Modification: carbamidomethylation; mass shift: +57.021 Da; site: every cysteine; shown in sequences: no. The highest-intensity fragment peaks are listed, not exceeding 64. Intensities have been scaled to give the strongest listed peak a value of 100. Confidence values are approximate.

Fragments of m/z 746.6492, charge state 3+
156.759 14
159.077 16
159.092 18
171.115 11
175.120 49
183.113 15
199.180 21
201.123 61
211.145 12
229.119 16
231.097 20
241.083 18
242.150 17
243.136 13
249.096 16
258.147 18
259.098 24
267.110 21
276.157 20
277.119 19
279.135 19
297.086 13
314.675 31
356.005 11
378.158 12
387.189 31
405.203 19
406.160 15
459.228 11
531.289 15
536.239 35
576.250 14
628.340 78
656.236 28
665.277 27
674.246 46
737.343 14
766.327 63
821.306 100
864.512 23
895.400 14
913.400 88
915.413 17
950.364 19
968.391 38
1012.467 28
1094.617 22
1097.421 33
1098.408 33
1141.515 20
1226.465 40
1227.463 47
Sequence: EHYDEFFEEVFTEMEEK
Confidence: confident
Elemental formula: C101H136N20O36S; Mass error: +5.0 ppm; Intensity explained: 62%; Bond coverage: 12 of 16; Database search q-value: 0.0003; Protein: Splicing factor U2AF 35 kDa subunit (U2AF1, Q01081); Position in protein: 76-92; Taxon: Homo sapiens; Neutral mass: 2236.926 Da; Peptide ends: one end was not made by the enzyme; Residues whose order the peaks leave open: E1-H2, Y3-E5, E16-K17
Assignments:
* 201.123 = internal-EV-CO
* 229.119 = internal-EV
* 231.097 = internal-TE
* 249.096 = b2-H2O
* 258.147 = y2-H2O
* 267.110 = b2
* 276.157 = y2
* 277.119 = internal-EF
* 387.189 = y3-H2O
* 405.203 = y3
* 406.160 = internal-FEE
* 536.239 = y4
* 656.236 = b5-H2O
* 665.277 = y5
* 674.246 = b5
* 766.327 = y6
* 821.306 = b6
* 895.400 = y7-H2O
* 913.400 = y7
* 950.364 = b7-H2O
* 968.391 = b7
* 1012.467 = y8
* 1097.421 = b8
* 1141.515 = y9
* 1226.465 = b9
* 1227.463 = b9 M+1

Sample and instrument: The sample was prepared from Homo sapiens. Sample details: strain: HEK293T; material: cells; genotype: overexpression of GFP-USF2; treatment: GFP-Trap pull-down (bait GFP-USF2); extract: GFP-Trap eluate. The proteins were cleaved with trypsin. Fragmentation was carried out by HCD, with Orbitrap Exploris 240 as the instrument.